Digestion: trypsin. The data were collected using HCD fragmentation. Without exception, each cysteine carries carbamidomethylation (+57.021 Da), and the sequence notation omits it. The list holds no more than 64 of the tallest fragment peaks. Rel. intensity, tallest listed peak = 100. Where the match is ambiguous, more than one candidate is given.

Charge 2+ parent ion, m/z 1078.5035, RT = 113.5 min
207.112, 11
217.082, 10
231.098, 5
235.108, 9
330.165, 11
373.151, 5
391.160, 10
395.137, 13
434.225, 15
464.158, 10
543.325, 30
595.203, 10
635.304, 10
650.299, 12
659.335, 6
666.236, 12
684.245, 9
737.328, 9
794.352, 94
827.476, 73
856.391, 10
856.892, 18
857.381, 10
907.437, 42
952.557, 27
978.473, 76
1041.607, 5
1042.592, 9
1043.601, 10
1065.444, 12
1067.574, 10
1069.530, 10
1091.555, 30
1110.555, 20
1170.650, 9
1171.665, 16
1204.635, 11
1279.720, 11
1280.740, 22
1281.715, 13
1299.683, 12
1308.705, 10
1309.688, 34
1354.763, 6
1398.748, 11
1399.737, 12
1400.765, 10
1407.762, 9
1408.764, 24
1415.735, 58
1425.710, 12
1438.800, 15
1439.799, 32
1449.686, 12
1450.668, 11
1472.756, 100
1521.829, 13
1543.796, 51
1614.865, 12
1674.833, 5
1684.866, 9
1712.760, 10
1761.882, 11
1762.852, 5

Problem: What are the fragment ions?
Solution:
- 1472.756: y15
- 794.352: y8
- 978.473: y10
- 1415.735: y14
- 1543.796: y16
- 907.437: y9
- 1091.555: y11
- 434.225: y4
- 395.137: b3
- 1065.444: b10
- 650.299: y6
- 666.236: b6-H2O
- 1204.635: y12
- 330.165: y3-NH3
- 1761.882: y18
- 207.112: a2
- 217.082: int(SE)
- 595.203: b5-H2O
- 464.158: b4-H2O
- 737.328: y7
- 684.245: b6
- 235.108: b2
- 1674.833: y17

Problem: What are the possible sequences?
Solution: SFCSMAGPNLIAIGSSESAQ[Deamidated]K (0.99)